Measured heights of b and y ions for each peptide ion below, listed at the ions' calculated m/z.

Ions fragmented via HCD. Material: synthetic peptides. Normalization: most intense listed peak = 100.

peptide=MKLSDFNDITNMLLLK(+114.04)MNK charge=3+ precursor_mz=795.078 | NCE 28
mz 860.502 intens 100 "y6"
mz 747.418 intens 82 "y5"
mz 973.586 intens 61 "y7"
mz 634.334 intens 55 "y4"
mz 951.424 intens 42 "b8"
mz 261.156 intens 33 "y2"
mz 392.196 intens 31 "y3"
mz 640.303 intens 30 "b11 2+"
mz 260.143 intens 29 "b2"
mz 1062.545 intens 28 "y17 2+"
mz 705.823 intens 27 "b12 2+"
mz 1218.670 intens 24 "y9"
mz 147.113 intens 23 "y1"
mz 1104.627 intens 22 "y8"
mz 762.365 intens 21 "b13 2+"
mz 1279.599 intens 20 "b11"
mz 1319.717 intens 18 "y10"
mz 1064.508 intens 16 "b9"
mz 836.397 intens 13 "b7"
mz 996.518 intens 13 "b16 2+"
mz 1410.639 intens 13 "b12"
mz 476.216 intens 12 "b8 2+"
mz 430.755 intens 10 "y6 2+"

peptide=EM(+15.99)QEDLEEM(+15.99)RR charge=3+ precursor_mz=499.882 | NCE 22
mz 611.280 intens 100 "y9 2+"
mz 547.251 intens 45 "y8 2+"
mz 482.729 intens 30 "y7 2+"
mz 425.216 intens 14 "y6 2+"
mz 368.674 intens 5 "y5 2+"
mz 277.085 intens 3 "b2"
mz 684.798 intens 3 "y10 2+"
mz 239.631 intens 2 "y3 2+"
mz 304.153 intens 2 "y4 2+"

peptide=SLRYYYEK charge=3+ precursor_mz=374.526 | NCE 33
mz 147.113 intens 100 "y1"
mz 357.224 intens 75 "b3"
mz 439.219 intens 39 "y3"
mz 276.155 intens 37 "y2"
mz 520.288 intens 24 "b4"
mz 461.227 intens 22 "y6 2+"
mz 517.769 intens 15 "y7 2+"
mz 201.123 intens 13 "b2"
mz 683.351 intens 13 "b5"
mz 602.282 intens 11 "y4"
mz 179.116 intens 6 "b3 2+"
mz 220.113 intens 2 "y3 2+"

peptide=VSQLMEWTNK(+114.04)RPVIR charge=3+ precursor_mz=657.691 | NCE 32
mz 772.412 intens 100 "y11 2+"
mz 828.954 intens 71 "y12 2+"
mz 706.891 intens 46 "y10 2+"
mz 642.370 intens 38 "y9 2+"
mz 936.499 intens 37 "y14 2+"
mz 892.983 intens 26 "y13 2+"
mz 549.331 intens 14 "y8 2+"
mz 175.119 intens 12 "y1"
mz 315.166 intens 9 "b3"
mz 484.324 intens 6 "y4"
mz 187.108 intens 5 "b2"
mz 428.250 intens 3 "b4"
mz 498.807 intens 3 "y7 2+"
mz 441.785 intens 2 "y6 2+"

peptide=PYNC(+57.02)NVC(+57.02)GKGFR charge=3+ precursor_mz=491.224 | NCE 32
mz 724.356 intens 100 "y6"
mz 564.325 intens 66 "y5"
mz 379.209 intens 62 "y3"
mz 606.274 intens 60 "y10 2+"
mz 687.806 intens 50 "y11 2+"
mz 549.253 intens 37 "y9 2+"
mz 937.467 intens 30 "y8"
mz 175.119 intens 25 "y1"
mz 823.424 intens 25 "y7"
mz 362.682 intens 22 "y6 2+"
mz 261.123 intens 19 "b2"
mz 649.240 intens 19 "b5"
mz 1097.498 intens 15 "y9"
mz 375.166 intens 11 "b3"
mz 507.304 intens 11 "y4"
mz 469.237 intens 10 "y8 2+"
mz 412.216 intens 9 "y7 2+"
mz 748.308 intens 7 "b6"
mz 535.197 intens 6 "b4"
mz 322.187 intens 5 "y2"
mz 282.666 intens 4 "y5 2+"

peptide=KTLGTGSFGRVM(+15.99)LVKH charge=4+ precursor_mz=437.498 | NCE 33
mz 156.077 intens 100 "y1"
mz 478.279 intens 27 "y8 2+"
mz 551.813 intens 17 "y9 2+"
mz 400.255 intens 7 "b4"
mz 284.172 intens 6 "y2"
mz 368.211 intens 6 "y9 3+"
mz 558.325 intens 6 "b6"
mz 595.329 intens 6 "y10 2+"
mz 552.812 intens 4 "b11 2+"
mz 623.840 intens 4 "y11 2+"
mz 343.234 intens 3 "b3"
mz 383.240 intens 3 "y3"
mz 501.303 intens 3 "b5"
mz 645.357 intens 3 "b7"
mz 230.150 intens 2 "b2"
mz 248.148 intens 2 "y6 3+"
mz 702.874 intens 2 "y13 2+"
mz 397.222 intens 1 "y10 3+"

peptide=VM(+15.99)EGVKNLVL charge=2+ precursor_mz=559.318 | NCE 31
mz 887.466 intens 100 "b8"
mz 247.111 intens 52 "b2"
mz 774.381 intens 42 "b7"
mz 444.236 intens 37 "b8 2+"
mz 132.102 intens 34 "y1"
mz 532.244 intens 33 "b5"
mz 660.339 intens 23 "b6"
mz 231.170 intens 22 "y2"
mz 433.175 intens 20 "b4"
mz 871.525 intens 20 "y8"
mz 387.694 intens 16 "b7 2+"
mz 376.154 intens 15 "b3"
mz 986.534 intens 12 "b9"
mz 586.392 intens 11 "y5"
mz 742.482 intens 9 "y7"
mz 493.771 intens 5 "b9 2+"
mz 1018.560 intens 4 "y9"
mz 685.461 intens 3 "y6"

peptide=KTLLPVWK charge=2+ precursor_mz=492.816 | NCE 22
mz 856.529 intens 100 "y7"
mz 529.313 intens 33 "y4"
mz 755.481 intens 33 "y6"
mz 838.519 intens 22 "b7"
mz 147.113 intens 11 "y1"
mz 333.192 intens 11 "y2"
mz 456.318 intens 11 "b4"
mz 642.397 intens 11 "y5"

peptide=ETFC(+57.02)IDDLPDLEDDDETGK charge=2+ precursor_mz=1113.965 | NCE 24
mz 1233.512 intens 100 "y11"
mz 1576.650 intens 24 "y14"
mz 1346.596 intens 13 "y12"
mz 994.419 intens 12 "b8"
mz 881.335 intens 9 "b7"
mz 538.197 intens 8 "b4"
mz 779.305 intens 8 "y7"
mz 908.348 intens 8 "y8"
mz 1461.623 intens 8 "y13"
mz 1689.734 intens 7 "y15"
mz 1021.432 intens 6 "y9"
mz 305.182 intens 5 "y3"
mz 651.281 intens 4 "b5"
mz 766.308 intens 4 "b6"
mz 998.920 intens 4 "y17 2+"
mz 204.134 intens 3 "y2"
mz 664.278 intens 3 "y6"
mz 1136.459 intens 3 "y10"
mz 231.098 intens 2 "b2"
mz 434.225 intens 2 "y4"
mz 549.251 intens 2 "y5"
mz 617.260 intens 2 "y11 2+"
mz 925.386 intens 2 "y16 2+"
mz 1049.444 intens 2 "y18 2+"
mz 1319.582 intens 2 "b11"
mz 1849.764 intens 2 "y16"

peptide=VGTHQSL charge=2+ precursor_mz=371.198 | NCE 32
mz 642.321 intens 100 "y6"
mz 132.102 intens 49 "y1"
mz 484.251 intens 40 "y4"
mz 110.071 intens 35 "imm. H"
mz 157.097 intens 17 "b2"
mz 219.134 intens 17 "y2"
mz 347.193 intens 14 "y3"
mz 585.299 intens 14 "y5"
mz 610.294 intens 12 "b6"
mz 395.204 intens 10 "b4"
mz 523.262 intens 9 "b5"
mz 262.135 intens 2 "b5 2+"

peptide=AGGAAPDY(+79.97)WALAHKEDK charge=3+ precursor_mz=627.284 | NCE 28
mz 776.845 intens 100 "y12 2+"
mz 812.364 intens 32 "y13 2+"
mz 257.124 intens 24 "b4"
mz 186.087 intens 22 "b3"
mz 328.162 intens 12 "b5"
mz 129.066 intens 9 "b2"
mz 727.373 intens 9 "y6"
mz 876.393 intens 8 "y15 2+"
mz 656.336 intens 7 "y5"
mz 904.904 intens 6 "y16 2+"
mz 262.140 intens 5 "y2"
mz 670.805 intens 5 "y10 2+"
mz 840.457 intens 5 "y7"
mz 519.277 intens 4 "y4"
mz 911.495 intens 4 "y8"
mz 147.113 intens 3 "y1"
mz 391.182 intens 3 "y3"
mz 847.882 intens 3 "y14 2+"
mz 1097.574 intens 2 "y9"

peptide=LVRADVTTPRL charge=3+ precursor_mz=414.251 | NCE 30
mz 555.325 intens 100 "b5"
mz 385.256 intens 96 "y3"
mz 486.303 intens 47 "y4"
mz 587.351 intens 39 "y5"
mz 654.393 intens 30 "b6"
mz 564.330 intens 24 "y10 2+"
mz 278.166 intens 18 "b5 2+"
mz 514.796 intens 14 "y9 2+"
mz 193.132 intens 9 "y3 2+"
mz 755.441 intens 6 "b7"
mz 213.160 intens 4 "b2"
mz 378.224 intens 4 "b7 2+"
mz 243.655 intens 3 "y4 2+"
mz 288.203 intens 3 "y2"
mz 369.261 intens 3 "b3"
mz 440.298 intens 2 "b4"
mz 477.274 intens 2 "b9 2+"
mz 686.420 intens 2 "y6"